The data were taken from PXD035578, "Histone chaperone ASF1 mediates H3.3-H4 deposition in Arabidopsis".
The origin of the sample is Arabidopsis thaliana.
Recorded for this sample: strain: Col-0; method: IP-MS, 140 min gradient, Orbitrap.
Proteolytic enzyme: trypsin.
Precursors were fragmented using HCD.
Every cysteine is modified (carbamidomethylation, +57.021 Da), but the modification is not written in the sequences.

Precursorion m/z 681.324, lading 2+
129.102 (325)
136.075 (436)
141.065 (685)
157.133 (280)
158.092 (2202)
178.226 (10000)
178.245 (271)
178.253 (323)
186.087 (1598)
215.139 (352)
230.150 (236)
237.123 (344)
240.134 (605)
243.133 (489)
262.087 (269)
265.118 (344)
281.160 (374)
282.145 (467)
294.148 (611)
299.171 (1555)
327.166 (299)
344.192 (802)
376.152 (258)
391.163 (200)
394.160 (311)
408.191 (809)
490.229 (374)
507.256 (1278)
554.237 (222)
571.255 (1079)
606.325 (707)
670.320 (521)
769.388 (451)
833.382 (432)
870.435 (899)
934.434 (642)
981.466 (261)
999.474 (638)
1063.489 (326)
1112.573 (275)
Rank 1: NALETYVYNM(ox)K
Reliability: 99%
Lower-ranked matches: -
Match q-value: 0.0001 | Precursor neutral mass: 1360.633 Da | Order not fixed by the main ion series: N1-A2, M10-K11
Peaks accounted for: 158.092 -> a2 | 186.087 -> b2 | 299.171 -> b3 | 507.256 -> y4-CH4SO | 571.255 -> y4 | 870.435 -> y7-CH4SO | 408.191 -> y3 | 344.192 -> y3-CH4SO | 606.325 -> y5-CH4SO | 934.434 -> y7 | 999.474 -> y8-CH4SO | 294.148 -> y2 | 670.320 -> y5 | 282.145 -> b3-NH3 | 769.388 -> y6-CH4SO | 136.075 -> Imm-Y | 833.382 -> y6 | 281.160 -> b3-H2O | 129.102 -> y1-H2O | 394.160 -> internal ETY | 376.152 -> internal ETY-H2O | 230.150 -> y2-CH4SO | 391.163 -> y3-NH3